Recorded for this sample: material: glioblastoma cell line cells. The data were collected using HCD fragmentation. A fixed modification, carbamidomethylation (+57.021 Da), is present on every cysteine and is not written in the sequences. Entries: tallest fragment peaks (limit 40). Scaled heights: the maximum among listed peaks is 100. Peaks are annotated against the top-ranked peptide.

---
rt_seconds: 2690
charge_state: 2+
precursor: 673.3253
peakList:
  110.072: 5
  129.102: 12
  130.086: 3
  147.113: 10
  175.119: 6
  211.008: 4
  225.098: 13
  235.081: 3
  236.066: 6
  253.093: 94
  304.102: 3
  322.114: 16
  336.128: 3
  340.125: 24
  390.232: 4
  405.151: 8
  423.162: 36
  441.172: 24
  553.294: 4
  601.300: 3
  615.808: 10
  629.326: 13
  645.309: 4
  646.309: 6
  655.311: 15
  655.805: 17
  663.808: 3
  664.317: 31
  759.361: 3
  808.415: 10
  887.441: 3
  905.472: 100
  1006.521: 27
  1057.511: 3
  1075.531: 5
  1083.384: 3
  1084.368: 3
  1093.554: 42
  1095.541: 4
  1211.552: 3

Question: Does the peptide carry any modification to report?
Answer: None to report.

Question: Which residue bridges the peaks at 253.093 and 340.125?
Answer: Measured gap 87.032 versus residue mass 87.032: a match to serine (S).

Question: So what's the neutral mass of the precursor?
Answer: The m/z less the proton mass (1.00728), all multiplied by 2, is 1344.636 Da.

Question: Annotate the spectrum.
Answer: y1 +K 147.113, y4 +GSV 390.232, y5 +Y 553.294, y8 +PSA 808.415, y9 +P 905.472, y10 +T 1006.521, y11 +S 1093.554, y12^2 +H 615.808, b2 +DH 253.093, b3 +S 340.125, b4 +T 441.172, y1-H2O 129.102, y1-NH3 130.086, b2-H2O 235.081, b3-H2O 322.114, b4-H2O 423.162, a2 225.098, prec-H2O^2 664.317, H immonium 110.072

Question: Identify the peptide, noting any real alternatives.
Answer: DHSTPPSAYGSVK
Estimated probability: 0.99